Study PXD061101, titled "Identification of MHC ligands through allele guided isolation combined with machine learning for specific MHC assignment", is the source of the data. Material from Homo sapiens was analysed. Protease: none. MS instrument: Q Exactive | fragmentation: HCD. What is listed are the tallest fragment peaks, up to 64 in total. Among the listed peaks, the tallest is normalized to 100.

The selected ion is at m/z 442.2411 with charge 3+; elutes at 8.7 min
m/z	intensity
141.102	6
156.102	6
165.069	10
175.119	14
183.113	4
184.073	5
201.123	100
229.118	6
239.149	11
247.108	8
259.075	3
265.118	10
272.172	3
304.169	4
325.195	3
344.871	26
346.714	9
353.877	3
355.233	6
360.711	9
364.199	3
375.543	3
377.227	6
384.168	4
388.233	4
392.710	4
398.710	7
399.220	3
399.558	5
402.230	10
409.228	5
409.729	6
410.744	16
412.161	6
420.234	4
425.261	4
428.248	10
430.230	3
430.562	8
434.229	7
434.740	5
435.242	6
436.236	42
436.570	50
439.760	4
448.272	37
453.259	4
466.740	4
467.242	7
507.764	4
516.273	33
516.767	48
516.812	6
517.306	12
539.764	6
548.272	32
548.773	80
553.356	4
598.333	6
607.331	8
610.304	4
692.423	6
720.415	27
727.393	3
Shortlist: {"EYHWRKHLR": 0.99}
PTMs: none
Elemental formula: C61H89N21O13
Error: +5.0 ppm
Intensity explained: 26%
Bond coverage: 7 of 8
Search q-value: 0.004
Source protein: RE1-silencing transcription factor (REST, Q13127)
Protein positions: 260-268
Species: Homo sapiens
Order taken from the database: H7-L8
Matched peaks:
175.119	y1
425.261	y3
553.356	y4
355.233	y5++
448.272	y6++
344.871	y7+++
598.333	y8++
439.760	y6-NH3++
412.161	b3-H2O
265.118	a2
436.236	p-H2O+++
436.570	p-H2O+++ isotope